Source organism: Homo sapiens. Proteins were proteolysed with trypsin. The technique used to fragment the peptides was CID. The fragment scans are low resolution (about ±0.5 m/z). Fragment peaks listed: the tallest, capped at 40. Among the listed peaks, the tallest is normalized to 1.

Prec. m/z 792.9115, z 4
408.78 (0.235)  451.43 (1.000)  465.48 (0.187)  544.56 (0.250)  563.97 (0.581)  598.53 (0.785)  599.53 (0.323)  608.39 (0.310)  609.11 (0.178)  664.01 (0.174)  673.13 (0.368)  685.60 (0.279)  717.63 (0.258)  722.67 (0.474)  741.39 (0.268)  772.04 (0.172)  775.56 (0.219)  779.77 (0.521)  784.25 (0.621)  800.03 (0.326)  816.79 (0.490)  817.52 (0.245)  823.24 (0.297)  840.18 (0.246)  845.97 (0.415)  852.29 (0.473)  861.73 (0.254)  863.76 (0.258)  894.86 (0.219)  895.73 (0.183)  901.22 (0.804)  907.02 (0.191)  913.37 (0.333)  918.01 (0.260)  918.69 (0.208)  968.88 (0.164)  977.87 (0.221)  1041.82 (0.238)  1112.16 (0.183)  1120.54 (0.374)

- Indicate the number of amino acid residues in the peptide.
  It contains 24 residues.

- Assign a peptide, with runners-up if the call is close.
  {"(+304.21)-DPAEVLGTGAEVDYLEQFGTSSFK(+304.21)": 0.99}

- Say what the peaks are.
    451.43 y1
  598.53 y2
  685.60 y3
  863.76 y12 2+
  913.37 y13 2+
  977.87 y14 2+
  1041.82 y16 2+
  717.63 b4
  544.56 b8 2+
  722.67 b12 2+
  861.73 b14 2+
  918.01 b15 2+
  1120.54 b18 2+ or y18 2+
  599.53 y2 M+1

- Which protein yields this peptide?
  Transforming acidic coiled-coil-containing protein 3 (TACC3, Q9Y6A5), residues 527 to 550.

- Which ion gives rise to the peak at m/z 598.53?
  m/z: 598.53 | Ion: y2 | Description: the last 2 residues (FK), charge 1+

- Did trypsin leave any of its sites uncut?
  Zero.